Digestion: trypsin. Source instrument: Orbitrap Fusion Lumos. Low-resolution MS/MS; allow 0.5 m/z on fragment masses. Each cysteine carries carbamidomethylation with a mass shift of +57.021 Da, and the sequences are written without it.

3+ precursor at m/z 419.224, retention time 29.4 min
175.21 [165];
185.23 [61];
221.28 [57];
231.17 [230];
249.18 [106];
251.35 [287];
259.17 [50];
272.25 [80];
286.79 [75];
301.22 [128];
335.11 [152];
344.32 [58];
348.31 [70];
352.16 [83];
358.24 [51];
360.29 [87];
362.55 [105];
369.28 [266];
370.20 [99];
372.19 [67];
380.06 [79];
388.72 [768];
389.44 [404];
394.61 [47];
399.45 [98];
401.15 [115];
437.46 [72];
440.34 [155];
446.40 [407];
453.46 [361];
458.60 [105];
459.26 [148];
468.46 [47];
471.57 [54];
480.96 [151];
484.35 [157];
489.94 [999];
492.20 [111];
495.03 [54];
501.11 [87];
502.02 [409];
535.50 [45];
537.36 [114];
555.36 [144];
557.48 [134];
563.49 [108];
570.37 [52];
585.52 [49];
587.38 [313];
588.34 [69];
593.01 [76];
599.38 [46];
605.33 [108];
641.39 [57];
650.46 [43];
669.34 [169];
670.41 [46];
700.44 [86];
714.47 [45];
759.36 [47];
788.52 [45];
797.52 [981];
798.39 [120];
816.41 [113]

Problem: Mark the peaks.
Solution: 175.21 = y1 | 185.23 = y3++ | 272.25 = y2 | 335.11 = b6++ | 369.28 = y3 | 399.45 = y7++ | 440.34 = y4 | 459.26 = b4 | 570.37 = y5-NH3 | 587.38 = y5 | 588.34 = y5 13C | 593.01 = y10++ | 669.34 = b6 | 670.41 = b6 13C | 700.44 = y6 | 797.52 = y7 | 798.39 = y7 13C | 816.41 = b7

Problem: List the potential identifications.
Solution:
* ASYHPLFAPPR [firm]

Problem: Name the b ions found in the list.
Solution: b4, b6 and b7.